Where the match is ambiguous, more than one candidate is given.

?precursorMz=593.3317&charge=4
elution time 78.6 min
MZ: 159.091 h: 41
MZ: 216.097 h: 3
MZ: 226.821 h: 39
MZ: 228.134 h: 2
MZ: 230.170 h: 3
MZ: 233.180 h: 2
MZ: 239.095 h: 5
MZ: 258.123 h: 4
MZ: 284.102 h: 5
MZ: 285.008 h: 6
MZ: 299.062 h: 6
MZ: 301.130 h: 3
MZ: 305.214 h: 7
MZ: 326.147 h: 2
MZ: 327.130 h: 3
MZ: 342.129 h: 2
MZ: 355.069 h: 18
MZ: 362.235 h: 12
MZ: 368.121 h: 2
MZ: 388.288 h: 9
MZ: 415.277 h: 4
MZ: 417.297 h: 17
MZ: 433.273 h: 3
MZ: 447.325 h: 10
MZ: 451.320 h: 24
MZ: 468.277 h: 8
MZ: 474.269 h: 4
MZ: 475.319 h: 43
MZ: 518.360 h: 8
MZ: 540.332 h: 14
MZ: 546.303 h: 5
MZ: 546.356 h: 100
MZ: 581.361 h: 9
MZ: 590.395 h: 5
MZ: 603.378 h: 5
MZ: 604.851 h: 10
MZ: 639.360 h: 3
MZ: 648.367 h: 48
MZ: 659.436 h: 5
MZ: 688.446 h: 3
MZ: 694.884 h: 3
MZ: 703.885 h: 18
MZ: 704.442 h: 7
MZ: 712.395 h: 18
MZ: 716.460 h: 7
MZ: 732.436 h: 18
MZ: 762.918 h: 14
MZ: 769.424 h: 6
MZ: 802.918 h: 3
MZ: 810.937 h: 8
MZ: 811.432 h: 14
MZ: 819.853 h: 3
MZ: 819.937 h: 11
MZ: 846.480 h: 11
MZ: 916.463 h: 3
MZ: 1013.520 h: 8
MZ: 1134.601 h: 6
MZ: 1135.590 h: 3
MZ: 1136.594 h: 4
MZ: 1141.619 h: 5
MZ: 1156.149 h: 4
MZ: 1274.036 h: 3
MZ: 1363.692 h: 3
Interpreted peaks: 159.091: Imm-W | 216.097: int. NT | 258.123: int. AW | 301.130: int. WN | 305.214: tag ion | 362.235: b1 | 417.297: y4^2 | 447.325: a2 | 451.320: y1 | 475.319: b2 | 518.360: a3 | 540.332: y6^2 | 546.356: b3 | 590.395: y2-17 | 604.851: y7^2 | 639.360: y8-18^2 | 648.367: y8^2 | 703.885: y9-17^2 | 704.442: a4 | 712.395: y9^2 | 732.436: b4 | 762.918: y10^2 | 810.937: y11-18^2 | 811.432: y11-17^2 | 819.937: y11^2 | 846.480: b5
Likeliest peptide: (+304.21)-GIAWNTQSEMDLLRK(+304.21), secure, 99%
Molecular formula: C92[13C]14H174N24[15N]4O30S
Calculated mass: 2369.3022 Da
Intensity explained: 69%
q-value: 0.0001
Residues whose order the peaks leave open: M10-D11, L12-R14

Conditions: Protease used: trypsin. Measurements were performed with Orbitrap Fusion Lumos as the instrument.